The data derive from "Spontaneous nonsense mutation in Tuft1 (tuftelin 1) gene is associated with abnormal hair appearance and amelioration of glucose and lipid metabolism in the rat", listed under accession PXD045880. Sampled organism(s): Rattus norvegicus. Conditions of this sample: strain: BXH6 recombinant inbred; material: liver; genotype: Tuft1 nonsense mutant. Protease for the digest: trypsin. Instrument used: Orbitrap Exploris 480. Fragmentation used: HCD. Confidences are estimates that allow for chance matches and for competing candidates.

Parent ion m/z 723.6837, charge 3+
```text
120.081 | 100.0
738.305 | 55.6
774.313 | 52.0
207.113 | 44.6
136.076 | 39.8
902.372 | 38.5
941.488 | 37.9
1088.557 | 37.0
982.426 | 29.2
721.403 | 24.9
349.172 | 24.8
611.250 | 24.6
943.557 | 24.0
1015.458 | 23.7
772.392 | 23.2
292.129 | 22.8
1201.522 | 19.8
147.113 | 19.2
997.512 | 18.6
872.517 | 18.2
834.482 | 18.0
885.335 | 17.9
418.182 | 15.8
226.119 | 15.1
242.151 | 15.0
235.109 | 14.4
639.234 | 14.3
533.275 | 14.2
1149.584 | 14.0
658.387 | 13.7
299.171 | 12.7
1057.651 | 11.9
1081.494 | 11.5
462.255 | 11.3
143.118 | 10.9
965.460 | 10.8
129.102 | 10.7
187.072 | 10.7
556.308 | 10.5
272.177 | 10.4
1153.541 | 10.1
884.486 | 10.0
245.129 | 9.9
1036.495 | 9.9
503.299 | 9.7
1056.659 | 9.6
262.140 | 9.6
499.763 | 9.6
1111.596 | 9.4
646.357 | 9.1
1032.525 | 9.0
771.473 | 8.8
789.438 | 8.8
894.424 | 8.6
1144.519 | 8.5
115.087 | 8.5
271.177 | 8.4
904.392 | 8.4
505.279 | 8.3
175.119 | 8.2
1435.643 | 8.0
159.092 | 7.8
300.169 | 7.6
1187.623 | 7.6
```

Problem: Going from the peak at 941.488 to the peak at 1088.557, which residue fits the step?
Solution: The peaks are 147.069 apart, matching phenylalanine (F) with residue mass 147.068.

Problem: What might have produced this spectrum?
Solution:
1. ADHADEVPFVFGSFFWGIK (confident)

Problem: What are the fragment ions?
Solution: 120.081 = immonium F, 129.102 = y1-H2O, 147.113 = y1, 159.092 = immonium W, 187.072 = b2, 292.129 = internal-FGS, 418.182 = b8²⁺, 503.299 = y4, 639.234 = b6, 738.305 = b7, 941.488 = y8, 982.426 = b9, 1081.494 = b10, 1088.557 = y9, 1187.623 = y10

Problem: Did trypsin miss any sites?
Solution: No missed sites.